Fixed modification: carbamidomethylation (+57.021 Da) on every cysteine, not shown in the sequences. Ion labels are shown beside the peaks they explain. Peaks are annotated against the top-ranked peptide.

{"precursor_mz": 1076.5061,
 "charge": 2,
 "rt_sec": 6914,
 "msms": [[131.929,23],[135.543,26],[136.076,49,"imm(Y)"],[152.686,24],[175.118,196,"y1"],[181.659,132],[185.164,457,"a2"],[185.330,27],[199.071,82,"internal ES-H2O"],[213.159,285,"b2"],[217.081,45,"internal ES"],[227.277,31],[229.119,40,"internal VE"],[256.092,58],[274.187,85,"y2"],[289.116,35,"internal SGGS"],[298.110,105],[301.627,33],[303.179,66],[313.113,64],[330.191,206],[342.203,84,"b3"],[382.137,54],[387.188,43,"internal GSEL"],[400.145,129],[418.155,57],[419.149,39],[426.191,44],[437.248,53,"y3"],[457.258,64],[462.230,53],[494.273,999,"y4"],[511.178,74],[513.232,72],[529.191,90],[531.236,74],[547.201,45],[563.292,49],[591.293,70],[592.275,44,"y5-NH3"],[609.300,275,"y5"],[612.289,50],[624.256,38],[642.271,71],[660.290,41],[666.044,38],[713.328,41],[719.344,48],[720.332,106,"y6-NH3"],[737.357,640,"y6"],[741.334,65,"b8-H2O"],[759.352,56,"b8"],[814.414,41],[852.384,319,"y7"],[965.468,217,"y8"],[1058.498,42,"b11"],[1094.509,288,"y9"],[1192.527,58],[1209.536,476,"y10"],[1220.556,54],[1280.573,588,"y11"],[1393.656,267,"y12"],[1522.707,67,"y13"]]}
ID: IVESGGSELADELDQN[Deamidated]GYVR [99%]
Mods: deamidation on N16
Elemental formula: C90H142N24O37
Calculated monoisotopic mass: 2150.9968 Da
Precursor mass error: +0.4 ppm
Intensity explained: 73%
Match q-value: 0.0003
From protein: Probable conserved ATP-binding protein ABC transporter (Rv1463, O53154)
Protein positions: 230-249
Organism: Mycobacterium tuberculosis
Neutral mass: 2150.998 Da

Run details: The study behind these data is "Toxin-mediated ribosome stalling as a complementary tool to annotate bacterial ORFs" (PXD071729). Organism(s): Mycobacterium tuberculosis H37Rv. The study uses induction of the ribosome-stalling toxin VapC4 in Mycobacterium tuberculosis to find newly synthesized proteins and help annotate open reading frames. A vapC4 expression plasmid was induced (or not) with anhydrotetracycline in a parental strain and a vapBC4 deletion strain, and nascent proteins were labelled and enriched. Peptides were generated by digestion with trypsin. The experiment used Orbitrap Eclipse as its mass spectrometer.